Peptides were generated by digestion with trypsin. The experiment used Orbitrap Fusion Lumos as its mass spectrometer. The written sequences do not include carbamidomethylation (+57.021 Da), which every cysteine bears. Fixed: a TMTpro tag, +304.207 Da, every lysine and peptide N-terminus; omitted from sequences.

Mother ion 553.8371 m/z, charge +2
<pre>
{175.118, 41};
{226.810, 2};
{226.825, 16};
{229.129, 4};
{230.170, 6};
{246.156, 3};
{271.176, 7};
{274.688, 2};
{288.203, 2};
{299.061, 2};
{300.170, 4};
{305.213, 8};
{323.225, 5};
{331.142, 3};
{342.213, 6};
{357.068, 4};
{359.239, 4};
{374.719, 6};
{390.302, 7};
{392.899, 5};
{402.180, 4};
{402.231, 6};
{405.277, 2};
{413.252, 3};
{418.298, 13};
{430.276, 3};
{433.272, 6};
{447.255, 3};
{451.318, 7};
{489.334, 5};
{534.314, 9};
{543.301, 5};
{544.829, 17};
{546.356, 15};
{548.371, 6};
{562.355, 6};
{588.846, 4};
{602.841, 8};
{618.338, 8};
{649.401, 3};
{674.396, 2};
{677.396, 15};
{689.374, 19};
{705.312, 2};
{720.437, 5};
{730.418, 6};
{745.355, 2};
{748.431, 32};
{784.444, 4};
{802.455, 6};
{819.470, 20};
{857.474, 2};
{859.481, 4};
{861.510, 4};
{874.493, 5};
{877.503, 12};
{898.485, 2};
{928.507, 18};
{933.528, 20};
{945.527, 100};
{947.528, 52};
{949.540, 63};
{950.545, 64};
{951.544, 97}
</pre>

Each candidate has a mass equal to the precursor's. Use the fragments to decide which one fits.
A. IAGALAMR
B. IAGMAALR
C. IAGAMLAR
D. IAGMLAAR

IAGMAALR, choice B.

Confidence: confident
Interpreted peaks:
- y1, 175.118
- b5, 748.431
- b6, 819.470
- y7, 689.374
- p-H2O++, 544.829
- b4, 677.396
- b3, 546.356
- b1, 418.298
- y6, 618.338
- cleaved tag, 305.213
- y2-NH3, 271.176
- a1, 390.302
- y3-NH3, 342.213
- b5-H2O, 730.418
- b2, 489.334
- a5, 720.437
- y3, 359.239
- a4, 649.401
- internal-AGMA, 331.142
- y4, 430.276
- y4-NH3, 413.252
- y2, 288.203